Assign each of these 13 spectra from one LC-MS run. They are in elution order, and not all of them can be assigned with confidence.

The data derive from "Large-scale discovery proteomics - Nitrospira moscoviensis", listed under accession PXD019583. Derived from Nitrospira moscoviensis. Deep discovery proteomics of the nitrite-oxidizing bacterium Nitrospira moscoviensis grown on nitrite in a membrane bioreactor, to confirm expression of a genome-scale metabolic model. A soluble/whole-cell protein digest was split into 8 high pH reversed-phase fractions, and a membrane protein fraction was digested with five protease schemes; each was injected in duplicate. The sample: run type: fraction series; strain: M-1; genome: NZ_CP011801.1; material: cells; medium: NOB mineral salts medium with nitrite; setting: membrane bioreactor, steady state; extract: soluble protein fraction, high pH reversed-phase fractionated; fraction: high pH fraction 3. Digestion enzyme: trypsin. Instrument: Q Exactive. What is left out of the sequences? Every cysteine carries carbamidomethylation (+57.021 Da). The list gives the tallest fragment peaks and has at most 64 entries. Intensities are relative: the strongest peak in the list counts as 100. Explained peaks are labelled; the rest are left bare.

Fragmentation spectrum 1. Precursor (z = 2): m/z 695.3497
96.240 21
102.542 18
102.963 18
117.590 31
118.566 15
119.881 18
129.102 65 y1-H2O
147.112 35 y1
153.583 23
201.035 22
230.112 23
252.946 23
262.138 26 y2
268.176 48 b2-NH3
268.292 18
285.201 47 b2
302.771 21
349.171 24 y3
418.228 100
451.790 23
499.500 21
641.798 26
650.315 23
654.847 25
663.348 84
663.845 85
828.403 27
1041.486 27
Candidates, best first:
#1 KRPPMAM(ox)VNSDK, weak
#2 KRPPM(ox)AMVNSDK, very weak
The peaks do not settle the modification site.

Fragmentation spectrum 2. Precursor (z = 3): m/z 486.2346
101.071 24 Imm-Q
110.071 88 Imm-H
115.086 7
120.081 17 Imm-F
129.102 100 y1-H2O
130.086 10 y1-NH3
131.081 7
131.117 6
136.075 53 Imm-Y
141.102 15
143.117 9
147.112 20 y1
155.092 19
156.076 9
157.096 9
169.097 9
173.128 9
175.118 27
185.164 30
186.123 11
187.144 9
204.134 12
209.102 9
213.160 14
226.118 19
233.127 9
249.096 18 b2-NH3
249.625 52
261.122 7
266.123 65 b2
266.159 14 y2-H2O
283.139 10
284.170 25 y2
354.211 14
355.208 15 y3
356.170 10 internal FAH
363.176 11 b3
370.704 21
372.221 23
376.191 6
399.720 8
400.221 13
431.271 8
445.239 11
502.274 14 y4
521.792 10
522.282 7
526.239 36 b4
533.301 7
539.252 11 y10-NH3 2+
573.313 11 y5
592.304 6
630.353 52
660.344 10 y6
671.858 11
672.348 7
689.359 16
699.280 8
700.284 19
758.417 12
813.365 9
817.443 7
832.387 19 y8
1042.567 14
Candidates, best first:
#1 HQPYVGDSAFAHK, very strong

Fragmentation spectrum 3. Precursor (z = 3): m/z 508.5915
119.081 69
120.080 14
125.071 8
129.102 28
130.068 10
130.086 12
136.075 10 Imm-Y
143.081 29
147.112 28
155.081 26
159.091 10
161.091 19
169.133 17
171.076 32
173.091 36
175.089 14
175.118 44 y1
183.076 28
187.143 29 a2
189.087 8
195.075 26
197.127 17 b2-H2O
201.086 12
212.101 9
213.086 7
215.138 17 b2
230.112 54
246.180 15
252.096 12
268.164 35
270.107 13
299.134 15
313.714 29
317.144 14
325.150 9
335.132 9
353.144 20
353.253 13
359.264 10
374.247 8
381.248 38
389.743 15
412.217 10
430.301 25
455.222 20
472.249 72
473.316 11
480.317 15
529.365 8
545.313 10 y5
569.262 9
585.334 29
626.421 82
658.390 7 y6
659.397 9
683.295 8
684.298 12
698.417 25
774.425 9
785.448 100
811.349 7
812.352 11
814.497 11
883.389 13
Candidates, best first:
#1 TLCEQYALGQGKR, strong
Probable second peptide in the scan: TQSLLPAER [z=2] - b2 230.11, b3 317.14, y4 472.25, y5 585.33, y6 698.42, y7 785.45

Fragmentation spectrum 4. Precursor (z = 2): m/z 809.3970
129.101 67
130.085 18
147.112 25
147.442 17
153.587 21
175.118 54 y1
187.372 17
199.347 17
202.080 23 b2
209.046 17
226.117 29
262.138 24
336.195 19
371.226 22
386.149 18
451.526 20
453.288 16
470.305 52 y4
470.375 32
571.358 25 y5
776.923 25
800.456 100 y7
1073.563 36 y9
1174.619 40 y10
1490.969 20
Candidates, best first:
#1 SNQNTCITQTPVVR, strong

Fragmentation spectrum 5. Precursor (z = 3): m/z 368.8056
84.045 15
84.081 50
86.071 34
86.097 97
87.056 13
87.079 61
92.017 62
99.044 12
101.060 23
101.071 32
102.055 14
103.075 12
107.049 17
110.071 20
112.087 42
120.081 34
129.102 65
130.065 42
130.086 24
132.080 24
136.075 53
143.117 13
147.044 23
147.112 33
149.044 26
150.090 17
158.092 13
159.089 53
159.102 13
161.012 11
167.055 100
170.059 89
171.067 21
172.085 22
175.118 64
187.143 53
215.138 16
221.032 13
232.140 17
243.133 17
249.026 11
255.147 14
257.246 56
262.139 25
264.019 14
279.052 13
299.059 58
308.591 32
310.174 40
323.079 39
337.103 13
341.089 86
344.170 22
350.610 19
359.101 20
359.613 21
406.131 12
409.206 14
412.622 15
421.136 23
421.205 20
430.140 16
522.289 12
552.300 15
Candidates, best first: no peptide assigned

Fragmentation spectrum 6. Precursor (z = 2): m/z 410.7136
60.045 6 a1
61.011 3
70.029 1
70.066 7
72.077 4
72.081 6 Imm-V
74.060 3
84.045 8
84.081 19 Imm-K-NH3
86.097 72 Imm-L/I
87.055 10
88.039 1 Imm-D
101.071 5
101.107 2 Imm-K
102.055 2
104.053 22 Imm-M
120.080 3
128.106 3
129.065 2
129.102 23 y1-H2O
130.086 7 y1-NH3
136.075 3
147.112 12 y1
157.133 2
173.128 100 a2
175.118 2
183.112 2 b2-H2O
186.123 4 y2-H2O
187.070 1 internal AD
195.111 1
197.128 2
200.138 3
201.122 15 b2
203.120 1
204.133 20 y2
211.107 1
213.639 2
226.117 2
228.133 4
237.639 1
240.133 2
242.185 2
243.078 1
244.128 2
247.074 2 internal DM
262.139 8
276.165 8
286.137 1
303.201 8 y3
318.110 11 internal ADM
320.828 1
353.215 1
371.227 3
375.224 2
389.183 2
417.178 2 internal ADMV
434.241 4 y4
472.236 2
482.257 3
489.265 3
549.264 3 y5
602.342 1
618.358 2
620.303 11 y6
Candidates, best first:
#1 SLADMVGK, very strong

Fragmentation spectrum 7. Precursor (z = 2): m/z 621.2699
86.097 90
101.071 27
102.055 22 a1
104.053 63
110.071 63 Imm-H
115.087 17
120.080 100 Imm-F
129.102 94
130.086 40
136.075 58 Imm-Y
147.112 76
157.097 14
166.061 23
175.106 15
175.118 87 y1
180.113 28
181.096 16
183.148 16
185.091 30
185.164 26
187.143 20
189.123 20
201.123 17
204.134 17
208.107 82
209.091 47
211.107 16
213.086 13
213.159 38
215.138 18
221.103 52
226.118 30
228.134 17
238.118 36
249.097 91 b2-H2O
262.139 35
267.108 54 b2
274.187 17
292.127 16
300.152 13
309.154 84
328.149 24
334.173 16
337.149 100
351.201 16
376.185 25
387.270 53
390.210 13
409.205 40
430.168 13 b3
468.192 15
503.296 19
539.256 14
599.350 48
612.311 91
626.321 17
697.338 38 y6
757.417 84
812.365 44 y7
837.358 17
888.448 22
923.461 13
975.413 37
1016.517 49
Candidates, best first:
#1 EHYDGFGNFR, strong
Probable second peptide in the scan: QPGAMGTPDIVR [z=2] - b2 226.12, y2 274.19, y3 387.27, y5 599.35, y7 757.42, y10 1016.52

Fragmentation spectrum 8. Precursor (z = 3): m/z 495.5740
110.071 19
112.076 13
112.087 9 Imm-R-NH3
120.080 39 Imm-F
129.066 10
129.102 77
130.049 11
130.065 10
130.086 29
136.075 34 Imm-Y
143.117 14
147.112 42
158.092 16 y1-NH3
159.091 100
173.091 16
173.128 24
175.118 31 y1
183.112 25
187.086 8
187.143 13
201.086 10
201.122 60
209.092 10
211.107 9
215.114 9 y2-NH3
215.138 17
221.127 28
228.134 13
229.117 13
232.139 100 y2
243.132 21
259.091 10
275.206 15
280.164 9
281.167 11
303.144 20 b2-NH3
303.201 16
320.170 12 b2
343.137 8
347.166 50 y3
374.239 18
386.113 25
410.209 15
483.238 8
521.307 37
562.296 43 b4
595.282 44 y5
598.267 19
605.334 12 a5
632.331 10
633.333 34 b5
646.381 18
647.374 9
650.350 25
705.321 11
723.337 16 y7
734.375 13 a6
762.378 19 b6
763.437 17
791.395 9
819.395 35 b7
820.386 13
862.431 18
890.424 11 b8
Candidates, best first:
#1 YRLEAEGATFDGR, very strong

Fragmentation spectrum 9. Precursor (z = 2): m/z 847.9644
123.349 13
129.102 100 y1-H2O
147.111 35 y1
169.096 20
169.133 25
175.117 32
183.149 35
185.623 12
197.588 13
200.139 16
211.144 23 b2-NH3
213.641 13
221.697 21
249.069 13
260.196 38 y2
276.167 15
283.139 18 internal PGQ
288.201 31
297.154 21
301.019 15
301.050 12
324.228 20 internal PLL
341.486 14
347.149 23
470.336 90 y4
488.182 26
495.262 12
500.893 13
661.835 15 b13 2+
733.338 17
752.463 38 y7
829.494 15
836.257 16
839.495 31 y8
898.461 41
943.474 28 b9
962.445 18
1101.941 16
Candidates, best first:
#1 KVEEGELASPGQPLLK, strong

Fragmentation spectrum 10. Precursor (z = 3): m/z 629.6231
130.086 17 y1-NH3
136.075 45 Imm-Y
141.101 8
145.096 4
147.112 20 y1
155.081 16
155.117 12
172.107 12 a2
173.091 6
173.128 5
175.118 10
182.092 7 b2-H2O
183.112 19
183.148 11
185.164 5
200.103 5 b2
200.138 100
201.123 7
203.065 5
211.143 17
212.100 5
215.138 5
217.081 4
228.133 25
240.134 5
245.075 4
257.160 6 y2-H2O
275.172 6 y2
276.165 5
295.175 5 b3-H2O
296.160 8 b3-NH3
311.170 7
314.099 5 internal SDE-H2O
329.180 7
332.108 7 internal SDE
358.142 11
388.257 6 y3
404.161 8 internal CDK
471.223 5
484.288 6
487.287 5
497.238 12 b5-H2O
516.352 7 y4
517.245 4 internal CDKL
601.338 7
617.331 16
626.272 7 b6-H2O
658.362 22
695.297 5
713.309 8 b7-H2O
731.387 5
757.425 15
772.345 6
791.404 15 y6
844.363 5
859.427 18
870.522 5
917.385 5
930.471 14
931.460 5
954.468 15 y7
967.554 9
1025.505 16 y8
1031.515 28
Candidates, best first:
#1 QALSDESMAYCDKLQK, very strong
Probable second peptide in the scan: NITAGANPMEIK [z=2] - b2 228.13, b3 329.18, y5 617.33, y8 859.43, y9 930.47, y10 1031.52

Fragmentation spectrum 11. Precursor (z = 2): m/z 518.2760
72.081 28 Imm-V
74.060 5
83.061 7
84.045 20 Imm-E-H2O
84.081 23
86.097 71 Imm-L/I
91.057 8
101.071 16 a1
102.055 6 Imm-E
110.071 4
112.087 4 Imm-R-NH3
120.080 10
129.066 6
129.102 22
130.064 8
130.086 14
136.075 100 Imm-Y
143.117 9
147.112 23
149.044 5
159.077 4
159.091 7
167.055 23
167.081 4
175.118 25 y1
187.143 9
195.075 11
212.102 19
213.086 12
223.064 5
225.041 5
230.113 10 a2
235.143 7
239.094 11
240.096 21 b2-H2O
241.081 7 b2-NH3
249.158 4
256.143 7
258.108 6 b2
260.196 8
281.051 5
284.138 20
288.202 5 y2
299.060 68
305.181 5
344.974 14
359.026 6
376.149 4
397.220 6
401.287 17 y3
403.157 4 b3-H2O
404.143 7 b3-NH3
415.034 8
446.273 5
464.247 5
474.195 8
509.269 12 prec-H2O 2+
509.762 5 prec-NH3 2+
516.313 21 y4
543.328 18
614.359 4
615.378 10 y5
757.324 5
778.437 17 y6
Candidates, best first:
#1 QEYVDLIR, very strong

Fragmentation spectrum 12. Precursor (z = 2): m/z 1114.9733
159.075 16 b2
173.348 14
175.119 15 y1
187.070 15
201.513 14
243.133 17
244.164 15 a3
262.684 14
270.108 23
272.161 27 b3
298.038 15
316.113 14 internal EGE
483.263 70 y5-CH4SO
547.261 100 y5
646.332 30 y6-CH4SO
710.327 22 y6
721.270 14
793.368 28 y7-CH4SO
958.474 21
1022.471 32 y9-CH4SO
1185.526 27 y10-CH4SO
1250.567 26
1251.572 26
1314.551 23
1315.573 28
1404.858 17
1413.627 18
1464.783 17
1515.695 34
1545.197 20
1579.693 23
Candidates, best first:
#1 SAIEGETYEYTQM(ox)YPGM(ox)AR, strong

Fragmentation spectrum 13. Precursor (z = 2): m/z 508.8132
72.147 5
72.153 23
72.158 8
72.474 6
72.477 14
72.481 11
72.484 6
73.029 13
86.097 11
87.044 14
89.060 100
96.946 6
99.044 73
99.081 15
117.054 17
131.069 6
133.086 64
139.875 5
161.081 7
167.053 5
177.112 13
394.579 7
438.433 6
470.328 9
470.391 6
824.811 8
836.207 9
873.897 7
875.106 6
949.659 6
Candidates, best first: not identified